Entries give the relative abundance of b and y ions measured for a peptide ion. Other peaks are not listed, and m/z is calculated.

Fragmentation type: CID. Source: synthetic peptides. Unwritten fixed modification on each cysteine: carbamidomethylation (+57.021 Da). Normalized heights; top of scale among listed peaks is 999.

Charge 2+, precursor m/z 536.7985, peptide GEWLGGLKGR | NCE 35
587.362 999 y6
443.767 702 y8^2
700.446 313 y7
373.151 285 b3
530.341 152 y5
350.727 106 y7^2
360.235 73 y3
886.526 70 y8
486.235 65 b4
232.140 57 y2
294.185 51 y6^2
187.071 48 b2
473.319 40 y4
508.288 32 y9^2
713.362 31 b7
600.278 16 b6
175.119 12 y1
898.478 12 b9
543.256 12 b5
421.232 10 b8^2
265.674 6 y5^2
841.457 4 b8
1015.568 1 y9

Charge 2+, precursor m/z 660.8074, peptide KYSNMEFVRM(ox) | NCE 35
1029.449 999 y8
1192.513 829 y9
578.284 543 b9^2
697.334 429 y5
568.291 383 y4
828.374 288 y6
942.417 246 y7
999.460 206 b8
753.324 164 b6
322.154 161 y2
292.166 154 b2
421.223 115 y3
624.281 82 b5
596.760 77 y9^2
900.392 70 b7
1155.562 38 b9
379.198 38 b3
493.241 25 b4
515.228 4 y8^2
500.234 3 b8^2
349.171 2 y5^2
377.165 1 b6^2

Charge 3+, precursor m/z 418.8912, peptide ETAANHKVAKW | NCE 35
512.788 999 y9^2
525.788 753 b10^2
441.751 571 y7^2
477.269 424 y8^2
404.229 276 y3
384.729 265 y6^2
316.200 262 y5^2
503.298 260 y4
205.097 113 y1
252.152 81 y4^2
231.098 58 b2
563.312 51 y10^2
373.172 26 b4
333.192 23 y2
461.741 18 b9^2
631.393 9 y5
624.274 8 b6
167.100 7 y2^2
426.222 6 b8^2
487.215 4 b5
302.135 3 b3
922.474 2 b9
851.437 2 b8
752.369 1 b7

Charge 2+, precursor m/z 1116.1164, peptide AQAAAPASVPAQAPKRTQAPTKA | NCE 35
1464.828 999 y14
910.013 720 y18^2
1071.593 597 b22^2
1819.018 283 y18
1097.643 212 y10
1016.569 173 y21^2
945.531 159 y19^2
1168.680 159 y11
981.050 129 y20^2
1080.598 116 y22^2
732.918 103 y14^2
1815.982 99 b19
872.495 76 y8
1650.929 70 y16
1563.897 67 y15
767.405 59 b9
1744.945 58 b18
510.267 53 b6
581.304 52 b7
416.250 52 y4
1296.738 44 y12
825.968 37 y16^2
1890.056 36 y19
908.495 36 b19^2
1515.839 25 b16
1007.545 24 b21^2
1721.966 24 y17
487.287 24 y5
1367.775 22 y13
782.452 21 y15^2
1616.887 21 b17
716.394 20 y7
1000.590 19 y9
342.177 19 b4
1359.738 18 b15
1063.553 17 b12
413.214 16 b5
668.336 15 b8
1134.590 9 b13
758.423 7 b16^2
957.021 7 b20^2
935.495 7 b11
861.487 7 y17^2
615.346 7 y6
1961.093 5 y20
1231.643 4 b14
864.457 4 b10
680.373 2 b15^2
808.947 1 b17^2

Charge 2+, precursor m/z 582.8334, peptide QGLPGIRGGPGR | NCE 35
490.293 999 y10^2
433.751 995 y9^2
443.236 798 y5
299.171 488 b3
186.087 449 b2
990.548 396 b11
518.804 347 y11^2
866.495 335 y9
386.215 269 y4
566.330 267 b6
722.431 188 b7
495.778 166 b11^2
453.246 157 b5
329.193 150 y3
779.452 146 b8
836.474 145 b9
175.119 134 y1
300.172 99 y6^2
385.225 63 y8^2
467.267 56 b10^2
599.337 54 y6
396.224 54 b4
390.230 52 b8^2
1036.601 45 y11
769.443 30 y8
712.421 24 y7
232.140 22 y2
933.526 19 b10
979.580 16 y10